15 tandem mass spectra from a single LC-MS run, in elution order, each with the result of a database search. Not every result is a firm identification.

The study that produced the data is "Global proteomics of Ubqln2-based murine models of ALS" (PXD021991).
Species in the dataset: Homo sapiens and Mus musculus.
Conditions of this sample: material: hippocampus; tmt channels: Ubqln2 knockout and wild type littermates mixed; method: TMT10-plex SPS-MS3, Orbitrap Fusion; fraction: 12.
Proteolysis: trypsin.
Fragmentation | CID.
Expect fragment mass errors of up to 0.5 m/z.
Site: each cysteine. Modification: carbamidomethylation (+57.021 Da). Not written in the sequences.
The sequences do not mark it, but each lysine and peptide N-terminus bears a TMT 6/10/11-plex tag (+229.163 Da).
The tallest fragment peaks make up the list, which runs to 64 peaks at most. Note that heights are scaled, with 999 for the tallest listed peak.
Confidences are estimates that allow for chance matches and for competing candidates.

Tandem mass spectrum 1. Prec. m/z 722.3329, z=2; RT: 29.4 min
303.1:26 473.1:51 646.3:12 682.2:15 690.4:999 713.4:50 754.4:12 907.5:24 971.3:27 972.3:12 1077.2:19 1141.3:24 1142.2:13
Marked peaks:
y2: 303.1
y7: 971.3
b2: 473.1
b7: 1141.3
precursor-18^2+: 713.4
y7 13C: 972.3
b7 13C: 1142.2
Candidate sequences:
1. QDFNM(ox)MEQR: 55%
2. QDFNMM(ox)EQR: 35%
Precursor neutral mass: 1442.651 Da

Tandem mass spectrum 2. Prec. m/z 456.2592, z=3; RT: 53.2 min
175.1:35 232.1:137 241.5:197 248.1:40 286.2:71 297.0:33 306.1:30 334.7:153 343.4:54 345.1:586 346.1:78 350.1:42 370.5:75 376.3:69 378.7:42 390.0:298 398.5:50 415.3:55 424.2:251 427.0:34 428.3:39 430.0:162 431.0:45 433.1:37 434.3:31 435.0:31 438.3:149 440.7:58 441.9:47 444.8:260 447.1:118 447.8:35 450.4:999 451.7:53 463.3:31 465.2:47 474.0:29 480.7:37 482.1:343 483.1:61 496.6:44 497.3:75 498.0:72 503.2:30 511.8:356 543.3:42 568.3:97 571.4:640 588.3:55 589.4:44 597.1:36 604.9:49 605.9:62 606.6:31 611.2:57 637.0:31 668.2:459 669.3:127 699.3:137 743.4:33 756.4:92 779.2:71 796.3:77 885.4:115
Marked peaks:
y1: 175.1
y2: 232.1
y4: 482.1
y4^2+: 241.5
y5: 611.2
y5^2+: 306.1
y6: 668.2
y6^2+: 334.7
y7: 796.3
b3: 571.4
b4: 699.3
b5: 756.4
b6: 885.4
b8^2+: 568.3
y4-17: 465.2
a3: 543.3
b1 or y3: 345.1
y9^2+ or b7^2+: 511.8
precursor-18^3+: 450.4
y4 13C: 483.1
y6 13C: 669.3
Candidate sequences:
1. DIIQGEHLGR: 99%
Modifications: only the fixed ones
Precursor mass error: -0.7 ppm
Bond coverage: 6 of 9
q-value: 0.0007
Species: Mus musculus
Precursor neutral mass: 1365.756 Da

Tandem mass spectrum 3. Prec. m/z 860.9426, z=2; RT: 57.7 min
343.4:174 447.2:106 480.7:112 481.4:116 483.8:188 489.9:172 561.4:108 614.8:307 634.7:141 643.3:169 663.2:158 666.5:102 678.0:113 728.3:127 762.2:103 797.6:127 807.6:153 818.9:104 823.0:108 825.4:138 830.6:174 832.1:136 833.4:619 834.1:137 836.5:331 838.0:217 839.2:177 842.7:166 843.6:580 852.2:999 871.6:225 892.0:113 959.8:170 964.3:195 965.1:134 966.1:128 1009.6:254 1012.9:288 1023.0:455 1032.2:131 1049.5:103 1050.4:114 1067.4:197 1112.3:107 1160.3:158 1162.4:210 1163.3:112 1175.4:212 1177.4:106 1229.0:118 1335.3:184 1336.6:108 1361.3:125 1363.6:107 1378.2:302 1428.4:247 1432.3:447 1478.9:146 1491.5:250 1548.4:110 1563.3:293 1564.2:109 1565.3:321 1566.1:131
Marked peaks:
y4: 561.4
y9: 1175.4
b4: 643.3
precursor-18^2+: 852.2
Candidate sequences:
1. GVCPEMEQAGGK: 90%
Modifications: only the fixed ones
Precursor mass error: +1.0 ppm
Bond coverage: 3 of 11
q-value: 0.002
Precursor neutral mass: 1719.871 Da

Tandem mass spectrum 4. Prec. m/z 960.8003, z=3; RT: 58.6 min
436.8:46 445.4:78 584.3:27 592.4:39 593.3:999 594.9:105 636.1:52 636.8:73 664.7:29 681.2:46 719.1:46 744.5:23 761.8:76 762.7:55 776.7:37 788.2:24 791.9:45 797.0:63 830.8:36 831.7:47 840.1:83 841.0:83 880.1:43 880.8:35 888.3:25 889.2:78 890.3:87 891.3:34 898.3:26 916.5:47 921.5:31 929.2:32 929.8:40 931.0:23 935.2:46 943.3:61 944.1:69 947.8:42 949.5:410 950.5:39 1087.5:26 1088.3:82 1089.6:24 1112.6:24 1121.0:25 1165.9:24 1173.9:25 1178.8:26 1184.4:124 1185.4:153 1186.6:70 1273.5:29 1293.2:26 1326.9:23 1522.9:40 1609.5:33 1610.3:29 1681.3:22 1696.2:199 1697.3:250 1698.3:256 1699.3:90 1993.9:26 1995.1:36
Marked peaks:
y5^2+: 445.4
y7: 1087.5
y8: 1184.4
y8^2+: 593.3
y14^2+: 898.3
b12^2+: 761.8
b13: 1609.5
b14-18^2+: 840.1
b13 13C: 1610.3
Candidate sequences:
1. SPSQNSQQSFDSSSPPTPQCQK: 90%
Modifications: only the fixed ones
Precursor mass error: +1.0 ppm
Bond coverage: 6 of 21
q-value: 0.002
Species: Mus musculus
Precursor neutral mass: 2879.379 Da

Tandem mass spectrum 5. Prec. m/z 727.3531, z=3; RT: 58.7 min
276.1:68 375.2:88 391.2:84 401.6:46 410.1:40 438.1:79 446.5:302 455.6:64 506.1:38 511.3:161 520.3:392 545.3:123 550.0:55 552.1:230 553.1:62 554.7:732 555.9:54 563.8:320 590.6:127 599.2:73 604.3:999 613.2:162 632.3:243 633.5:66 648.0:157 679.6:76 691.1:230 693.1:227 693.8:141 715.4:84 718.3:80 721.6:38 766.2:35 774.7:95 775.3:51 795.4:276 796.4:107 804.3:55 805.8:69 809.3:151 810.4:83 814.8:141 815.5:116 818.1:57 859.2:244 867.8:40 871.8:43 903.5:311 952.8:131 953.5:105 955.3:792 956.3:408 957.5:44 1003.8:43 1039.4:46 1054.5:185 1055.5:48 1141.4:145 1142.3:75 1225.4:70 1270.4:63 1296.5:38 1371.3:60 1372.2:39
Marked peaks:
y2: 276.1
y3: 375.2
y5: 545.3
y6: 632.3
y7: 795.4
y8: 955.3
y9: 1054.5
y10: 1141.4
y11: 1270.4
y14^2+: 814.8
y15^2+: 871.8
b2: 438.1
b3: 552.1
b5: 809.3
b6^2+: 455.6
b7: 1039.4
b7^2+: 520.3
b8^2+: 563.8
b9^2+: 613.2
b10^2+: 693.1
b11^2+: 774.7
b13^2+: 867.8
b14^2+: 903.5
b15^2+: 952.8
y14-18^2+: 805.8
b8-18^2+: 554.7
b9-18^2+: 604.3
b3 13C: 553.1
y7 13C: 796.4
b5 13C: 810.4
y8 13C: 956.3
y9 13C: 1055.5
y10 13C: 1142.3
Candidate sequences:
1. AHNPCTESVCYSVAVTR: 99%
Modifications: only the fixed ones
Precursor mass error: +1.0 ppm
Bond coverage: 13 of 16
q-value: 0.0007
Species: Mus musculus
Precursor neutral mass: 2179.037 Da

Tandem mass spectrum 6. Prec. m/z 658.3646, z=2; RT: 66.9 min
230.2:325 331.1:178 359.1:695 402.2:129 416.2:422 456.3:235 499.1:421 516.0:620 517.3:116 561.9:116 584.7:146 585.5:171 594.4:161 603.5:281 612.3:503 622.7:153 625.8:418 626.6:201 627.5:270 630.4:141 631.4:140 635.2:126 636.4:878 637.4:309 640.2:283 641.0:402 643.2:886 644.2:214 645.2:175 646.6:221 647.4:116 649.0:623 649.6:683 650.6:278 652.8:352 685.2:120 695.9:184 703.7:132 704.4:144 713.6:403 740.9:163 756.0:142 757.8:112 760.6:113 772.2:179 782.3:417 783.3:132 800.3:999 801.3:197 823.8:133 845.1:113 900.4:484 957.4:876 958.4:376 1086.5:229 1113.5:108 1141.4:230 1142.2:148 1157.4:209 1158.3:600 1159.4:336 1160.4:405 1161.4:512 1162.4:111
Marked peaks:
y4: 516.0
y5: 603.5
y6: 704.4
y8: 900.4
y9: 957.4
b1: 359.1
b2: 416.2
b4: 612.3
b6: 800.3
b9: 1141.4
b4-18: 594.4
b6-18: 782.3
a1: 331.1
y3-17 or y7^2+: 402.2
precursor-18^2+: 649.6
b6-18 13C: 783.3
b6 13C: 801.3
y9 13C: 958.4
b9 13C: 1142.2
Candidate sequences:
1. EGPVTSPPFR: 99%
Modifications: only the fixed ones
Precursor mass error: +0.9 ppm
Bond coverage: 6 of 9
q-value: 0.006
Species: Mus musculus
Precursor neutral mass: 1314.715 Da

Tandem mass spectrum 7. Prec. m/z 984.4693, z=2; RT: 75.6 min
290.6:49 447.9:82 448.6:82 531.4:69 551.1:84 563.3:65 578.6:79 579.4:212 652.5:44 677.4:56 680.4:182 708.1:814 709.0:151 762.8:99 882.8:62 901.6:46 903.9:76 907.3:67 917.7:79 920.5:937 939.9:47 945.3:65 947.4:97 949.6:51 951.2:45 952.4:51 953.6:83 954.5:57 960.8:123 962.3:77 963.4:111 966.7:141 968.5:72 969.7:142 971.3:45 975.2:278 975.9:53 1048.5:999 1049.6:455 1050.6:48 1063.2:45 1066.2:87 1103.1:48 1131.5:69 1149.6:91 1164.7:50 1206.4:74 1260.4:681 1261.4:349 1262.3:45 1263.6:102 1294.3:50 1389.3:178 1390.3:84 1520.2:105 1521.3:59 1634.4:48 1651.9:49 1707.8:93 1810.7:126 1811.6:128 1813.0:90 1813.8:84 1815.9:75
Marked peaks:
y12: 1048.5
y14: 1260.4
y17: 1651.9
b2: 448.6
b3: 579.4
b4: 708.1
b6: 920.5
b9: 1149.6
b11: 1263.6
b9-18: 1131.5
a3: 551.1
a4: 680.4
a7: 963.4
b4 13C: 709.0
y12 13C: 1049.6
y14 13C: 1261.4
Candidate sequences:
1. SMMEPDAASGGSGSLVSR: 90%
Modifications: only the fixed ones
Precursor mass error: -2.6 ppm
Bond coverage: 7 of 17
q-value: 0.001
Species: Mus musculus
Precursor neutral mass: 1966.924 Da

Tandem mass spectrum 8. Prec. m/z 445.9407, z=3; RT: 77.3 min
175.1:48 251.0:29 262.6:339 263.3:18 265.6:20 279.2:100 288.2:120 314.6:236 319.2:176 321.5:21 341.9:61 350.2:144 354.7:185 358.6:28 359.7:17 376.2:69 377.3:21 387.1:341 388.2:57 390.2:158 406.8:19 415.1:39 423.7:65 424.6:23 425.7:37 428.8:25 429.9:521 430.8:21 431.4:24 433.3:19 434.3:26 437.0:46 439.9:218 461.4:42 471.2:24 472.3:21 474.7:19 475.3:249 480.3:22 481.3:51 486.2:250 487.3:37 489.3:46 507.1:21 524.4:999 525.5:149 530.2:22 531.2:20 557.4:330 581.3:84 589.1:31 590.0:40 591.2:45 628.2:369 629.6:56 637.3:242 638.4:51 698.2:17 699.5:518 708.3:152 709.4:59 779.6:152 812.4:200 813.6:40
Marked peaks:
y1: 175.1
y2: 288.2
y3: 387.1
y4: 524.4
y4^2+: 262.6
y5: 637.3
y5^2+: 319.2
y6: 708.3
y6^2+: 354.7
y7: 779.6
y7^2+: 390.2
y8^2+: 425.7
y9^2+: 461.4
b2: 415.1
b3: 486.2
b4: 557.4
b4^2+: 279.2
b5: 628.2
b5^2+: 314.6
b6: 699.5
b6^2+: 350.2
b7: 812.4
b8^2+: 475.3
b10^2+: 581.3
precursor-18^3+: 439.9
y3 13C: 388.2
b3 13C: 487.3
y4 13C: 525.5
y5 13C: 638.4
y6 13C: 709.4
b7 13C: 813.6
Candidate sequences:
1. ANAAAALHVLR: 99%
Modifications: only the fixed ones
Precursor mass error: +1.3 ppm
Bond coverage: 9 of 10
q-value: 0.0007
Species: Mus musculus
Precursor neutral mass: 1334.800 Da

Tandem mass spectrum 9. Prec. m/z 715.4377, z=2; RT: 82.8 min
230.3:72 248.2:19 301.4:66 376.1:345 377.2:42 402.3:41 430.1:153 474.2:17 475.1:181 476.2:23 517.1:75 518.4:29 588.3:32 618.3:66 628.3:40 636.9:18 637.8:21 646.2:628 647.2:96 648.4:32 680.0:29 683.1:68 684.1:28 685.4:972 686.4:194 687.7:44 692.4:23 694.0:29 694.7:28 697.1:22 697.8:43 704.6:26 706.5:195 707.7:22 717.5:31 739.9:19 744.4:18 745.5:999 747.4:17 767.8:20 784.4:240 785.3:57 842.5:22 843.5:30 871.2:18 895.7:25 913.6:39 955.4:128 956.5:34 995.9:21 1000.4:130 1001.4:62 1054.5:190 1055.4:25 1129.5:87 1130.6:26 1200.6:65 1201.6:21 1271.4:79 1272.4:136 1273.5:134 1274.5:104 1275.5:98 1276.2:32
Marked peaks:
y1: 376.1
y2: 475.1
y3: 588.3
y4: 685.4
y5: 784.4
y6: 913.6
y7: 1000.4
y8: 1129.5
b2: 430.1
b3: 517.1
b4: 646.2
b6: 842.5
b7: 955.4
b8: 1054.5
b4-18: 628.3
a4: 618.3
precursor-18^2+: 706.5
y1 13C: 377.2
y2 13C: 476.2
b4 13C: 647.2
y4 13C: 686.4
y5 13C: 785.3
b7 13C: 956.5
y7 13C: 1001.4
b8 13C: 1055.4
y8 13C: 1130.6
Candidate sequences:
1. AESEVPIVK: 99%
Modifications: only the fixed ones
Precursor mass error: +1.0 ppm
Bond coverage: 8 of 8
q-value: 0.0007
Precursor neutral mass: 1428.861 Da

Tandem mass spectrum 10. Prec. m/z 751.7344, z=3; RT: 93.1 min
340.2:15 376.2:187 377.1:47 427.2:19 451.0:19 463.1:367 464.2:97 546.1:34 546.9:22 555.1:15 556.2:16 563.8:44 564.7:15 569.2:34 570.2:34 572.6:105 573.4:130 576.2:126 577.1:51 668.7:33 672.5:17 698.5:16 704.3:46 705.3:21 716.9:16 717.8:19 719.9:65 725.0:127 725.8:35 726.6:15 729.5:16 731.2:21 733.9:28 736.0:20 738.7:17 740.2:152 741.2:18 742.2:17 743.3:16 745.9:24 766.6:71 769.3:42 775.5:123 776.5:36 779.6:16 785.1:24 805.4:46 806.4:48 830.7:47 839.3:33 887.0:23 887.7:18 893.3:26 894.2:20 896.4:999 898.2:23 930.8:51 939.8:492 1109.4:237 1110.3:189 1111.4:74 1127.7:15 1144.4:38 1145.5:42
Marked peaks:
y1: 376.2
y2: 463.1
y3: 576.2
y4: 704.3
y5: 805.4
y8^2+: 572.6
b7: 893.3
b9: 1109.4
b12^2+: 725.0
b13^2+: 775.5
b14^2+: 839.3
b15^2+: 896.4
b16^2+: 939.8
b9-18^2+: 546.1
y1 13C: 377.1
y2 13C: 464.2
y3 13C: 577.1
y4 13C: 705.3
b9 13C: 1110.3
Candidate sequences:
1. VSSSSSESEPELTQLSK: 90%
Modifications: only the fixed ones
Precursor mass error: +1.1 ppm
Bond coverage: 7 of 16
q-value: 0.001
Species: Mus musculus
Precursor neutral mass: 2252.181 Da

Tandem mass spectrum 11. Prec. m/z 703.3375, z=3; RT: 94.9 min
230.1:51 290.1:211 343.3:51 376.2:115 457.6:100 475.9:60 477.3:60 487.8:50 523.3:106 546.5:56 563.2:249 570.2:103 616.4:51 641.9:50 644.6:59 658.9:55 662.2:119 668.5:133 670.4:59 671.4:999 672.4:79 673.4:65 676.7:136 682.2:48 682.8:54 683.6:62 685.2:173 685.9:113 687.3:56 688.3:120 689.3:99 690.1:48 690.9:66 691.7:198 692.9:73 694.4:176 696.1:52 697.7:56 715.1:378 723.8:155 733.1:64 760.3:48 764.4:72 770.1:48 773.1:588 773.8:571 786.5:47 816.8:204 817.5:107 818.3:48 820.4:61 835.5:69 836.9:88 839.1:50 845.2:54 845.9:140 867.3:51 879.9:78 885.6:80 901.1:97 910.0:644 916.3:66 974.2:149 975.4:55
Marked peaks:
y3: 290.1
y6: 563.2
y7: 662.2
y9: 820.4
b1: 343.3
b4: 616.4
b5: 687.3
b12^2+: 688.3
b13^2+: 723.8
b14^2+: 773.1
b15^2+: 816.8
b17^2+: 910.0
b13-18^2+: 715.1
b17-18^2+: 901.1
b9^2+ or y11-18^2+: 523.3
Candidate sequences:
1. IAAMASAEAQDSAVSGEPSS: 99%
Modifications: only the fixed ones
Precursor mass error: -1.7 ppm
Bond coverage: 9 of 19
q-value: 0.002
Species: Mus musculus
Precursor neutral mass: 2106.991 Da

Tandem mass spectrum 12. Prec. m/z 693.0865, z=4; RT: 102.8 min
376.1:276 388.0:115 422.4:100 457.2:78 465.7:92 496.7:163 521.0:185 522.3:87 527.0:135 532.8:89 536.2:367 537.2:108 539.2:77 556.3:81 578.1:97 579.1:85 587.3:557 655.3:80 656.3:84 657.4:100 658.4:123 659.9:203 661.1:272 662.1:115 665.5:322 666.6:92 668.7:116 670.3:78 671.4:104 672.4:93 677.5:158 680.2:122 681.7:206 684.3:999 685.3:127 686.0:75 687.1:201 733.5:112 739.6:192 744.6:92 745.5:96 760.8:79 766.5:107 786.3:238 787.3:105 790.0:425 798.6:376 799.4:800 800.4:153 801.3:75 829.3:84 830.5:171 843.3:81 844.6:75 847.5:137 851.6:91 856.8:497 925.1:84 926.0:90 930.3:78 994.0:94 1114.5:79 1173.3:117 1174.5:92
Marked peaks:
y1: 376.1
y2: 536.2
y3: 665.5
y11^2+: 798.6
y12^2+: 856.8
b4: 687.1
b5: 786.3
b6: 843.3
b7: 930.3
b9: 1173.3
b9^2+: 587.3
b11^2+: 684.3
y11-18^2+: 790.0
b4-17: 670.3
y2 13C: 537.2
y3 13C: 666.6
b5 13C: 787.3
b9 13C: 1174.5
Candidate sequences:
1. TELNVGSQDPPNFNTCTECK: 99%
Modifications: only the fixed ones
Precursor mass error: +0.6 ppm
Bond coverage: 10 of 19
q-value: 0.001
Species: Mus musculus
Precursor neutral mass: 2768.317 Da

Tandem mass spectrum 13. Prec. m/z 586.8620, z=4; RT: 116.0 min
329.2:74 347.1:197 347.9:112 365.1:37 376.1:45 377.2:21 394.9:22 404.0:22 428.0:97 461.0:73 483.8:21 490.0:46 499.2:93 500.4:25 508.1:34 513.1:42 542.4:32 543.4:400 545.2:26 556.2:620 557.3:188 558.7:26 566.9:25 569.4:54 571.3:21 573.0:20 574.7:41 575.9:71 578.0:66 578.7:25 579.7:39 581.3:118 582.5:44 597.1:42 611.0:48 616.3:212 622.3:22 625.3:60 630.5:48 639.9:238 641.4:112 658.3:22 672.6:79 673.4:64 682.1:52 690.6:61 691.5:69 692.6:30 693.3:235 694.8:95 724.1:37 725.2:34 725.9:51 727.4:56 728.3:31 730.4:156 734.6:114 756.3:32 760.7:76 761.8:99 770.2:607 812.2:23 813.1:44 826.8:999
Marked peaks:
y3: 329.2
y4: 428.0
y5: 499.2
y6: 556.2
y7: 693.3
y7^2+: 347.1
b6^2+: 543.4
b8^2+: 641.4
b10^2+: 734.6
b11^2+: 770.2
b12^2+: 826.8
b14^3+: 616.3
b15^3+: 639.9
y5 13C: 500.4
y6 13C: 557.3
Candidate sequences:
1. ALVTNKPVVSALHGAVPGR: 99%
Modifications: only the fixed ones
Precursor mass error: +1.4 ppm
Bond coverage: 9 of 18
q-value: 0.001
Species: Mus musculus
Precursor neutral mass: 2343.419 Da

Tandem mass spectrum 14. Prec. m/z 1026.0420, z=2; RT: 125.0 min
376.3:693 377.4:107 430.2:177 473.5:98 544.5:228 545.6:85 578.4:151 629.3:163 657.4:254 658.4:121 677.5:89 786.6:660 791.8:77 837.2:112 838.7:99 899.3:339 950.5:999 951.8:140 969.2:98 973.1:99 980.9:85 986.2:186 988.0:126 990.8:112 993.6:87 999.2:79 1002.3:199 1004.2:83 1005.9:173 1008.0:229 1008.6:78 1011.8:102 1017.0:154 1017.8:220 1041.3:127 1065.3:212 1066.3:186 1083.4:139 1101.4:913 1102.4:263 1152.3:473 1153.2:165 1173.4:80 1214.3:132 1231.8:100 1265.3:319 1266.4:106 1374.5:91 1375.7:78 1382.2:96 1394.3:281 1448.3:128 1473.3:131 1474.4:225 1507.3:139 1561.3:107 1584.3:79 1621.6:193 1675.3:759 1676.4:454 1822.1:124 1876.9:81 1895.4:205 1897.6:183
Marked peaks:
y1: 376.3
y5: 837.2
y6: 950.5
y7: 1065.3
y8: 1152.3
y9: 1265.3
y10: 1394.3
y12: 1621.6
b2: 430.2
b4: 657.4
b6: 899.3
b7: 986.2
b8: 1101.4
b9: 1214.3
b10: 1374.5
b11: 1473.3
b7-17: 969.2
b8-18: 1083.4
a4: 629.3
precursor-18^2+: 1017.0
y1 13C: 377.4
b4 13C: 658.4
b8 13C: 1102.4
y8 13C: 1153.2
y9 13C: 1266.4
b10 13C: 1375.7
Candidate sequences:
1. AENLELSDLCVSDK: 99%
Modifications: only the fixed ones
Precursor mass error: +1.8 ppm
Bond coverage: 10 of 13
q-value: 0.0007
Species: Mus musculus
Precursor neutral mass: 2050.069 Da

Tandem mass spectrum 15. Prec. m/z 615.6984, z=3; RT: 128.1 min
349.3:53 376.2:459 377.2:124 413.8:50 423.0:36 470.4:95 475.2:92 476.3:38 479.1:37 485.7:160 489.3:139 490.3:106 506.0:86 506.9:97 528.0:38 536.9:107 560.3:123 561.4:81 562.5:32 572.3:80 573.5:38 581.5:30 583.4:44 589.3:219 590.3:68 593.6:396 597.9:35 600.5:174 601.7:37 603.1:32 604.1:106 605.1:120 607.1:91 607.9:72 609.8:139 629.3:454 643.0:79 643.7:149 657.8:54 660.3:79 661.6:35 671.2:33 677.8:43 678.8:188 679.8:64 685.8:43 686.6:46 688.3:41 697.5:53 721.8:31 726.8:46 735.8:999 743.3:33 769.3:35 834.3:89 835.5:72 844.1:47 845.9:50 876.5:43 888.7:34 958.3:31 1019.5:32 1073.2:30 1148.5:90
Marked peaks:
y1: 376.2
y2: 475.2
y3: 589.3
y4: 660.3
y6: 888.7
b4: 629.3
b5: 743.3
b8^2+: 536.9
b9^2+: 593.6
b11^2+: 685.8
b12^2+: 735.8
y3-17: 572.3
b7-18^2+: 470.4
precursor-18^3+: 609.8
y1 13C: 377.2
y2 13C: 476.3
y3-17 13C: 573.5
y3 13C: 590.3
Candidate sequences:
1. TALNNTLDLANVK: 99%
Modifications: only the fixed ones
Precursor mass error: -2.1 ppm
Bond coverage: 8 of 12
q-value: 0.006
Species: Mus musculus
Precursor neutral mass: 1844.073 Da